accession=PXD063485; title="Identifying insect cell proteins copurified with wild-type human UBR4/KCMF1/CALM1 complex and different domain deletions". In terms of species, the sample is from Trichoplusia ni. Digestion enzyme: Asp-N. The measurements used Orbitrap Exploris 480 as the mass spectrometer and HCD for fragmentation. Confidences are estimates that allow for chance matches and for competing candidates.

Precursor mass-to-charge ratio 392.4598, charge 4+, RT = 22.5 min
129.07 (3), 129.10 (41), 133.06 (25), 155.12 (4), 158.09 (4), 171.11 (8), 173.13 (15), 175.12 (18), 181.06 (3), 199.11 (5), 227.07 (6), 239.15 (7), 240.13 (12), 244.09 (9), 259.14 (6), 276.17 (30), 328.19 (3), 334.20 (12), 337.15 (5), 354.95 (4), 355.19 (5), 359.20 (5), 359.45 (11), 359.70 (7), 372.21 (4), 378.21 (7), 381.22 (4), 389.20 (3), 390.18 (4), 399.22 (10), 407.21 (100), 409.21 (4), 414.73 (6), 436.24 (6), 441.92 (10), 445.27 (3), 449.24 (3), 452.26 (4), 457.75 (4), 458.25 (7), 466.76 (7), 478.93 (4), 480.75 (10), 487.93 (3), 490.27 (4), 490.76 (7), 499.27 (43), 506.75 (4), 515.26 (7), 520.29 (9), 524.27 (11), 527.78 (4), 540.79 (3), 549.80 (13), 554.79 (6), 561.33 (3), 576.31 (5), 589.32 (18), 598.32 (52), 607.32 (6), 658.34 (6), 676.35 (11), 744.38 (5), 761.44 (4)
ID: DQKPTPRHSIMTR
Match confidence: confident, 99%
Alternatives: -
Elemental formula: C65H111N23O20S; Error: +0.3 ppm; Intensity explained: 62%; Backbone bonds with an ion: 10 of 12; Protein match: Longitudinals lacking protein, isoforms F/I/K/T-like isoform X4 (LOC113498135, A0A7E5VZX1); Location: 252-264; Protein's organism: Trichoplusia ni; Termini: one end was not made by the enzyme; Order not shown by the fragments: D1-Q2, P6-R7
Fragment matches:
129.07 3 unassigned
129.10 41 unassigned
133.06 25 unassigned
155.12 4 unassigned
158.09 4 y1-17
171.11 8 int. PT-28
173.13 15 unassigned
175.12 18 y1
181.06 3 unassigned
199.11 5 int. PT
227.07 6 b2-17
239.15 7 unassigned
240.13 12 unassigned
244.09 9 b2
259.14 6 y2-17
276.17 30 y2
328.19 3 unassigned
334.20 12 unassigned
337.15 5 unassigned
354.95 4 unassigned
355.19 5 unassigned
359.20 5 unassigned
359.45 11 unassigned
359.70 7 unassigned
372.21 4 unassigned
378.21 7 unassigned
381.22 4 unassigned
389.20 3 y3-18
390.18 4 y3-17
399.22 10 y10^3+
407.21 100 y3
409.21 4 unassigned
414.73 6 unassigned
436.24 6 unassigned
441.92 10 y11^3+
445.27 3 unassigned
449.24 3 unassigned
452.26 4 int. PTPR
457.75 4 unassigned
458.25 7 unassigned
466.76 7 unassigned
478.93 4 unassigned
480.75 10 b8^2+
487.93 3 unassigned
490.27 4 y8-18^2+
490.76 7 y8-17^2+
499.27 43 y8^2+
506.75 4 unassigned
515.26 7 b9-18^2+
520.29 9 y4
524.27 11 b9^2+
527.78 4 unassigned
540.79 3 y9-18^2+
549.80 13 y9^2+
554.79 6 unassigned
561.33 3 unassigned
576.31 5 unassigned
589.32 18 y5-18
598.32 52 y10^2+
607.32 6 y5
658.34 6 unassigned
676.35 11 int. PTPRHS
744.38 5 y6
761.44 4 unassigned